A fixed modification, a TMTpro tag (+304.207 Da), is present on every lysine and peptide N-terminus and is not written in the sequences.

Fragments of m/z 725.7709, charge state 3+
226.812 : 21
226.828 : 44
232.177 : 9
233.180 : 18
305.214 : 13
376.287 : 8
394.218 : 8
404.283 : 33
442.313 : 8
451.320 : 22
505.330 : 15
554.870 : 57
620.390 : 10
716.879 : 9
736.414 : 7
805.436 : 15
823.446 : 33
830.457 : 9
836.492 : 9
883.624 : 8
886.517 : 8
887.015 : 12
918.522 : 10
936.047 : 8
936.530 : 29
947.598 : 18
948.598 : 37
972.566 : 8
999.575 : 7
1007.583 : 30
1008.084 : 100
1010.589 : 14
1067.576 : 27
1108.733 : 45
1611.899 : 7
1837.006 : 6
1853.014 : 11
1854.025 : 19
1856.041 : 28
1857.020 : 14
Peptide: VTSGSSLMPQKK
Chance of being right: 0.99
Mods: only the fixed ones
Molecular formula: C77[13C]21H170N18[15N]6O27S
Calculated monoisotopic mass: 2174.2915 Da
Share of listed intensity explained: 45%
Cleavages seen: 8 of 11
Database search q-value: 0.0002
Order not shown by the fragments: S3-S5, P9-Q10
Fragment ions: 554.870 y4 2+ | 1108.733 y4 | 823.446 b6 | 404.283 b1 | 936.530 b7 | 1067.576 b8 | 451.320 y1 | 505.330 b2 | 805.436 b6-H2O | 305.214 tag ion | 887.015 y11 2+ 13C | 620.390 y5 2+ | 918.522 b7-H2O | 886.517 y11 2+ | 376.287 a1 | 442.313 y2 2+ | 883.624 y2 | 736.414 b5

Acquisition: Proteins were cut into peptides with trypsin. Analysis was carried out on Orbitrap Fusion Lumos.